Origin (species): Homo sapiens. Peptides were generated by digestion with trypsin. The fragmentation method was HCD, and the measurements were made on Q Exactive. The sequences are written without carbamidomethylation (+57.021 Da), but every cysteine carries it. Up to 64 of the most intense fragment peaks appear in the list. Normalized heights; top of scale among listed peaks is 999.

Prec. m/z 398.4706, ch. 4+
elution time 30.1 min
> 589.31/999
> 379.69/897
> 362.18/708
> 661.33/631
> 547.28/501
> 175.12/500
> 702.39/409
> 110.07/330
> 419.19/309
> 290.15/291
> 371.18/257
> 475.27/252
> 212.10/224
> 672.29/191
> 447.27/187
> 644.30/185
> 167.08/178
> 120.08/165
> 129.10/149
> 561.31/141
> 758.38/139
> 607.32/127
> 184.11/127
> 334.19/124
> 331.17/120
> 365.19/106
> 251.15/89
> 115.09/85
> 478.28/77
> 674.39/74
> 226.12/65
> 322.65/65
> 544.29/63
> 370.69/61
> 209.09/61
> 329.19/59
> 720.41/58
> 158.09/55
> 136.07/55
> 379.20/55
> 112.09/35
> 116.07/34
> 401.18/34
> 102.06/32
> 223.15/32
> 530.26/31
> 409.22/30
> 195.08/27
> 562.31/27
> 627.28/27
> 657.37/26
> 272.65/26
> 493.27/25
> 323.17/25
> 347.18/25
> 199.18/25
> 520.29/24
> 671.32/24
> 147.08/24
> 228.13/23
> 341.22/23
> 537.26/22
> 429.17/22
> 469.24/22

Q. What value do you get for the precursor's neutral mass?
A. 1589.853 Da; that is (m/z − 1.00728) times 4.

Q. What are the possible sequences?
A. ELHINLIPNKQ[+0.9840]DR
Certainty: 98%

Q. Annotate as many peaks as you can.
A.
- 102.06: a1
- 110.07: imm(H)
- 112.09: imm(R-NH3)
- 158.09: y1-NH3
- 175.12: y1
- 184.11: int. PN-CO
- 212.10: int. PN
- 223.15: int. LH-CO
- 228.13: int. IN
- 251.15: int. LH
- 290.15: y2
- 322.65: y5-NH3++
- 331.17: y5++
- 341.22: int. INL
- 362.18: b3-H2O
- 365.19: int. HIN
- 370.69: y6-H2O++
- 371.18: y6-NH3++
- 379.69: y6++
- 401.18: y3-H2O
- 419.19: y3
- 469.24: int. PNKQ[+0.9840]
- 475.27: b4-H2O
- 478.28: int. LHIN
- 493.27: b4
- 530.26: y4-NH3
- 547.28: y4
- 589.31: b5-H2O
- 607.32: b5
- 644.30: y5-NH3
- 661.33: y5
- 702.39: b6-H2O
- 720.41: b6
- 758.38: y6

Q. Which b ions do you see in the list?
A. b4, b5 and b6.

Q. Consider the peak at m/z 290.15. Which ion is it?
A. m/z 290.15 is identified as y2, representing the last 2 residues (DR), charge 1+.

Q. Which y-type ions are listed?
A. y1, y2, y3, y4, y5 and y6.